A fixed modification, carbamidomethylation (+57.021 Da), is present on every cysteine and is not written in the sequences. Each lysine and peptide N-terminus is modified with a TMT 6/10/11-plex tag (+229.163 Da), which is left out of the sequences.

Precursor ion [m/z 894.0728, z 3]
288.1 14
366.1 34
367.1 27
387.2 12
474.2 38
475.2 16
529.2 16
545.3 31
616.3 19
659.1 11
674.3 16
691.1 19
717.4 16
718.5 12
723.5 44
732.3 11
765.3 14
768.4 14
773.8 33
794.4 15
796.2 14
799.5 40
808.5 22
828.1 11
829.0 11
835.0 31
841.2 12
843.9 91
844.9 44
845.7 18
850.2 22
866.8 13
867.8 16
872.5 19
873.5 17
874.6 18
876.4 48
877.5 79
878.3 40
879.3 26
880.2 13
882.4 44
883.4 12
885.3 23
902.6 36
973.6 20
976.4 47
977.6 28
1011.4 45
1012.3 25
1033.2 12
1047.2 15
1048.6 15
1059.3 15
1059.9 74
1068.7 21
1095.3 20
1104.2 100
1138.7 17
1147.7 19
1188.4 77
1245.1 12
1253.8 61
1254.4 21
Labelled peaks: [(288.1, "y2"), (387.2, "y3"), (474.2, "y4"), (545.3, "y5"), (616.3, "y6"), (717.4, "y7"), (877.5, "y8"), (976.4, "y9"), (1011.4, "b6"), (773.8, "b11++"), (902.6, "b14++"), (1033.2, "b16++"), (1068.7, "b17++"), (1104.2, "b18++"), (1253.8, "b21++"), (768.4, "b12-H3PO4++"), (808.5, "b12-H2O++"), (843.9, "b13-H2O++"), (475.2, "y4 13C"), (878.3, "y8 13C"), (977.6, "y9 13C"), (1012.3, "b6 13C")]
Top candidate: CM[Oxidation]S[Phospho]PPISM[Oxidation]AETSAVCTAASVIR (good, 90%); alternatively CM[Oxidation]SPPIS[Phospho]M[Oxidation]AETSAVCTAASVIR (speculative, 5%)
Mods: oxidation on M2, phosphorylation on S3 and oxidation on M8
Error: -0.5 ppm
Explained intensity: 45%
Cleavages seen: 11 of 21
Stretches of unproven order: C1-I6, S7-T11, S12-A13

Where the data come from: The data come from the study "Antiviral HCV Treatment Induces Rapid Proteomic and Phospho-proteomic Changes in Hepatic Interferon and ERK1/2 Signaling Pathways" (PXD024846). The sample analysed here came from Homo sapiens. Conditions of this sample: material: liver biopsy; clinical group: chronic hepatitis C virus infection; treatment: before and after direct-acting antiviral therapy mixed in TMT plex. The instrument used was Orbitrap Fusion. Fragment masses are of low resolution, good to about 0.5 m/z.